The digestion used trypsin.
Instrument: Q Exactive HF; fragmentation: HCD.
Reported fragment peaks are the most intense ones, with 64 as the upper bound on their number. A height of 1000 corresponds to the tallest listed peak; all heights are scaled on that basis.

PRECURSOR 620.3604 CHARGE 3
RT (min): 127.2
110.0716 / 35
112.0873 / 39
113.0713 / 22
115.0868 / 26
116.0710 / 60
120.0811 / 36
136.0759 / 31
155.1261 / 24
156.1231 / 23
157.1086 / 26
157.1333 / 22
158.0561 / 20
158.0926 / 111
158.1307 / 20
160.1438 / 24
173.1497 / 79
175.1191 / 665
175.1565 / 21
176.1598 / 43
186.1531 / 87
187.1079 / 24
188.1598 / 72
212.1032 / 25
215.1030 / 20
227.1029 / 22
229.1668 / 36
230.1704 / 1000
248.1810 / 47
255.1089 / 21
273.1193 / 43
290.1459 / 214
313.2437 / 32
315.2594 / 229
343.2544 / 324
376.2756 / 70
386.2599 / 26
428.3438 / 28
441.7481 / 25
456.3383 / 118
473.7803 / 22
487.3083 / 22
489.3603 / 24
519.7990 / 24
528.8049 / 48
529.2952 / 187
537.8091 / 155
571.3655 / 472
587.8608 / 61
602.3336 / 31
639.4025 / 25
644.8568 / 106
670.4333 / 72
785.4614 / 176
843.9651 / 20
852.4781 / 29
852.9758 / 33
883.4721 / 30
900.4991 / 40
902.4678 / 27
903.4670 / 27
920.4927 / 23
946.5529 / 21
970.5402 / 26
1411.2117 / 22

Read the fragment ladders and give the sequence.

The neutral mass is 1858.059 Da for the 3+ precursor at m/z 620.3604.

y ions read from the C-terminal end; the starting point is water plus a proton (19.018):
y1 175.1191: +156.1013 = R
y2 290.1459: +115.0268 = D
y 946.5529: +656.4070 = a gap, left open
Delta (MH+ - last y): 912.51 = a gap, left open

b series read N-terminus first; origin at a proton (1.007):
b1 343.2544: +342.2471 = L/I with the terminal +229.16
b2 456.3383: +113.0839 = L/I
b3 571.3655: +115.0272 = D
b4 670.4333: +99.0678 = V
b5 785.4614: +115.0281 = D
b7 970.5402: +185.0788 = a gap that may be A + N, or G + Q (this step gives no order)

Between the cleavages of b 785.4614 and y 946.5529, by the precursor mass: 128.06 = Q
Between the cleavages of b 970.5402 and y 946.5529, by the precursor mass: 57.02 = G
Between the cleavages of b 970.5402 and y 290.1459, by the precursor mass: 599.39 = a gap, left open

Result: (tmt)-LLDVDQG{599.39}DR, incomplete where a mass is shown. Any L could be I.

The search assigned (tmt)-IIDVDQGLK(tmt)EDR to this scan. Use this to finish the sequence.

The gap of 599.39 is LK(tmt)E, calculated 599.385.
The whole peptide comes to 1858.057 Da, against 1858.059 measured.

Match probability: 0.99
Fragment matches: 175.1191 [y(1)] | 290.1459 [y(2)] | 946.5529 [y(6)] | 473.7803 [y(6)++] | 537.8091 [y(7)++] | 644.8568 [y(9)++] | 343.2544 [b(1)] | 456.3383 [b(2)] | 571.3655 [b(3)] | 670.4333 [b(4)] | 785.4614 [b(5)] | 970.5402 [b(7)] | 157.1086 [y(1)-H2O] | 158.0926 [y(1)-NH3] | 273.1193 [y(2)-NH3] | 528.8049 [y(7)-H2O++] | 529.2952 [y(7)-NH3++] | 315.2594 [a(1)] | 428.3438 [a(2)] | 187.1079 [internal-DV-CO] | 215.1030 [internal-DV] | 487.3083 [internal-K(tmt)E] | 602.3336 [internal-K(tmt)ED] | 112.0873 [imm. R-NH3] | 230.1704 [whole tag]